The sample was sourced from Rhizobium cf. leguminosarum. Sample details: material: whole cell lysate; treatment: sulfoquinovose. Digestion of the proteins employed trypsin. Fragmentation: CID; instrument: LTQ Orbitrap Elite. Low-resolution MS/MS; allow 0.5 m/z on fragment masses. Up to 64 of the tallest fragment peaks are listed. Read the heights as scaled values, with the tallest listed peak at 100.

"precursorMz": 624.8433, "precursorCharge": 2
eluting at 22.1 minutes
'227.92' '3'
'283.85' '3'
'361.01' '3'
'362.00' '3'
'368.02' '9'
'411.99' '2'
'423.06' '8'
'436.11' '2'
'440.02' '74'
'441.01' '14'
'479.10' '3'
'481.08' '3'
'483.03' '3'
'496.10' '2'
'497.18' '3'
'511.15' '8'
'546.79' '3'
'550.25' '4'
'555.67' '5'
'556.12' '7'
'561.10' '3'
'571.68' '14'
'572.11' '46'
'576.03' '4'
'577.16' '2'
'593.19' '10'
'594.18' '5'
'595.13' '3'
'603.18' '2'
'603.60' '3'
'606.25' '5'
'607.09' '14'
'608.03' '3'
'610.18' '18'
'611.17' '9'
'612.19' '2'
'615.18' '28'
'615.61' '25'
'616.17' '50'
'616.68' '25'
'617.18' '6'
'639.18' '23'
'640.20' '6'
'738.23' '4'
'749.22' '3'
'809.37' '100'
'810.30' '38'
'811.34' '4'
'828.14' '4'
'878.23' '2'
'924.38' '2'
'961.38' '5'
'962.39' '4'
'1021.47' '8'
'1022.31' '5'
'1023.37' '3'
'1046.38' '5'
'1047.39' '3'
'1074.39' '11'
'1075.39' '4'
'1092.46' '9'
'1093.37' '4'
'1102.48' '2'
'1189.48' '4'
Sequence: RAPDAQPPGALR [high]
Mods: none
Explained intensity: 64%
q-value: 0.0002
Residues whose order the peaks leave open: P7-A10
Fragment matches: 227.92 is b2; 423.06 is b4-NH3; 440.02 is b4; 441.01 is b4 iso1; 496.10 is y5-NH3; 511.15 is b5; 546.79 is y11^2; 593.19 is y6-NH3; 594.18 is y6-NH3 iso1; 610.18 is y6; 611.17 is y6 iso1; 616.17 is precursor-H2O^2; 616.68 is precursor-NH3^2; 639.18 is b6; 640.20 is b6 iso1; 738.23 is y7; 809.37 is y8; 810.30 is y8 iso1; 924.38 is y9; 961.38 is b10; 1021.47 is y10; 1022.31 is y10 iso1; 1074.39 is b11; 1092.46 is y11; 1093.37 is y11 iso1